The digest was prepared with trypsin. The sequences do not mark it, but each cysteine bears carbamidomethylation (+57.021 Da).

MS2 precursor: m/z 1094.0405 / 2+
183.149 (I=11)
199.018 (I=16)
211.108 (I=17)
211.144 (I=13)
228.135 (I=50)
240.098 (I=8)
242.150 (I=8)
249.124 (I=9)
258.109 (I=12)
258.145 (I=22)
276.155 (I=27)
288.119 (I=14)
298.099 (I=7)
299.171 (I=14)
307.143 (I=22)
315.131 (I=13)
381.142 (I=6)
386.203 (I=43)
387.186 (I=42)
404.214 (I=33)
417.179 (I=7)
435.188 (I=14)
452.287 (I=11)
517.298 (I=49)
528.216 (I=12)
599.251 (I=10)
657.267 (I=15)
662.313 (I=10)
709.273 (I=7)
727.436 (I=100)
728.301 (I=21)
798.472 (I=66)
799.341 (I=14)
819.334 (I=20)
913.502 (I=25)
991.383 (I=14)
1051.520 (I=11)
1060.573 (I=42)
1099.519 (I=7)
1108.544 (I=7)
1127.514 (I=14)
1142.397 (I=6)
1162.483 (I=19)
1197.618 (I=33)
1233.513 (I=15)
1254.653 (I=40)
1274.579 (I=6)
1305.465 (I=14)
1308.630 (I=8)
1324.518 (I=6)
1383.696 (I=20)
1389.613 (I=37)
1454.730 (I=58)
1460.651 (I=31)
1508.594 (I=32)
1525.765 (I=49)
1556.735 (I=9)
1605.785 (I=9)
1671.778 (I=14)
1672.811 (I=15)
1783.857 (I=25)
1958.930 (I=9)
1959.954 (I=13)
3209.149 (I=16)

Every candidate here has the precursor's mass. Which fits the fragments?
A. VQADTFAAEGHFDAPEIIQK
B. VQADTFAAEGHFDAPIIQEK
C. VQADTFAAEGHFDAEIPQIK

B, VQADTFAAEGHFDAPIIQEK.

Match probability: 99%
Annotation:
  727.436 y6
  798.472 y7
  1454.730 y13
  228.135 b2
  517.298 y4
  1525.765 y14
  386.203 y3-H2O
  387.186 y3-NH3
  1060.573 y9
  1254.653 y11
  1389.613 b13
  1197.618 y10
  404.214 y3
  1460.651 b14
  276.155 y2
  1783.857 b17
  913.502 y8
  258.145 y2-H2O
  1383.696 y12
  211.108 b2-NH3
  435.188 internal ADTF
  1127.514 b11
  299.171 b3
  288.119 internal ADT
  1959.954 y18
  211.144 internal PI
  315.131 internal QAD
  258.109 internal QE
  452.287 internal PIIQ
  183.149 internal PI-CO
  662.313 b6
  249.124 internal TF
  240.098 internal QE-H2O
  242.150 internal IQ
  1099.519 a11
  1274.579 b12